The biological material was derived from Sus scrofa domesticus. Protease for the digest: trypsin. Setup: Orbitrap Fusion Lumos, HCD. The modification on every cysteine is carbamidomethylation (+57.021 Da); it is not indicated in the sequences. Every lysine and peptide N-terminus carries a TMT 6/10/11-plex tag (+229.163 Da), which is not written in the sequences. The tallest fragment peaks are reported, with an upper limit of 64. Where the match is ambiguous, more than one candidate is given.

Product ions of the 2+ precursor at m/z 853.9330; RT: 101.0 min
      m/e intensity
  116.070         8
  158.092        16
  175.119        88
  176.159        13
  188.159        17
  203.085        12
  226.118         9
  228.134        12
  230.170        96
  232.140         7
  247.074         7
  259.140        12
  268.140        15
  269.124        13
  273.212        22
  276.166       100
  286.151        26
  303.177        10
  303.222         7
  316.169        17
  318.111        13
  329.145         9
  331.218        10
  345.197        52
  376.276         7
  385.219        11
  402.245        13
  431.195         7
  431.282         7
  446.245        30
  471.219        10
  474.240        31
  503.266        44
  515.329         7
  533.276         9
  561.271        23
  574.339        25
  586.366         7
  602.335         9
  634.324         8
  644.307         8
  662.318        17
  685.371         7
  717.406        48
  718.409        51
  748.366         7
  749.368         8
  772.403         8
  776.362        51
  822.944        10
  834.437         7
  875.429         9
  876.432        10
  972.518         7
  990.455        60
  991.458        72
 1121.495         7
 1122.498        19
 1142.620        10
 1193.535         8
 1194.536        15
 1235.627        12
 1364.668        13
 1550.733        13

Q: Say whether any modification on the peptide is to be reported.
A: No, nothing to report.

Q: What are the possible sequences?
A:
* DESTNVDMALVQR (99%)

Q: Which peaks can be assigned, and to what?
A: tag ion 230.17, y1 175.12, b7 isotope 991.46, b7 990.46, b1 345.20, b5 776.36, y6 717.41, b2 474.24, a2 446.25, y2-17 286.15, b3 561.27, b4 662.32, internal MAL 316.17, y1-17 158.09, internal DMA 318.11, y3 402.25, y3-17 385.22, y2 303.18, internal NVD 329.15, b6 875.43, a3 533.28, b4-18 644.31, a4 634.32, a5 748.37, y5 586.37, b8 1121.50, y4 515.33, internal DMAL 431.20